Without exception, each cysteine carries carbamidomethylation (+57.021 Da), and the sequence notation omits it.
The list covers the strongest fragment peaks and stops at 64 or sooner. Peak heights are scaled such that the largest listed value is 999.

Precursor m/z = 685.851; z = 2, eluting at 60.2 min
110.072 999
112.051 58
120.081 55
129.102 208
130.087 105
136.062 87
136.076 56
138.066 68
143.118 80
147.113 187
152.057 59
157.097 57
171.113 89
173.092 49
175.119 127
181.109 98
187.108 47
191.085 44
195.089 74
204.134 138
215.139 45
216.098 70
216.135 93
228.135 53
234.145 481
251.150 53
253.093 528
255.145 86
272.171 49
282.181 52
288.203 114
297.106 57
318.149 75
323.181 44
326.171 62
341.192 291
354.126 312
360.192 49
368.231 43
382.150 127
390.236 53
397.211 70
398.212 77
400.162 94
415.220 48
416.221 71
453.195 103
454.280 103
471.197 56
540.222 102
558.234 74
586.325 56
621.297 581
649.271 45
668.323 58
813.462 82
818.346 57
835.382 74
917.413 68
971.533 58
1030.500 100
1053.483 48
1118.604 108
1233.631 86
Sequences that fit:
  HDFASPYVLHGK	99%
Modifications: none
Formula: C64H91N17O17
Monoisotopic mass: 1369.6779 Da
From protein: MICOS complex subunit Mic10 (F54A3.5, Q9N4K0)
Protein positions: 71-82
Organism: Caenorhabditis elegans
Neutral mass: 1369.687 Da
Order not fixed by the main ion series: P6-Y7
Peak assignments: 147.113 y1+, 204.134 y2+, 341.192 y3+, 454.280 y4+, 813.462 y7+, 971.533 y9+, 1118.604 y10+, 1233.631 y11+, 253.093 b2+, 400.162 b3+, 471.197 b4+, 558.234 b5+, 818.346 b7+, 917.413 b8+, 1030.500 b9+, 129.102 y1-H2O+, 130.087 y1-NH3+, 187.108 y2-NH3+, 323.181 y3-H2O+, 382.150 b3-H2O+, 453.195 b4-H2O+, 540.222 b5-H2O+, 195.089 int(HG), 251.150 int(LH), 360.192 int(PYV), 110.072 imm H, 120.081 imm F, 136.076 imm Y

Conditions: The study covers Caenorhabditis elegans and Homo sapiens. Digestion: trypsin. Instrument: Q Exactive HF; fragmentation: HCD.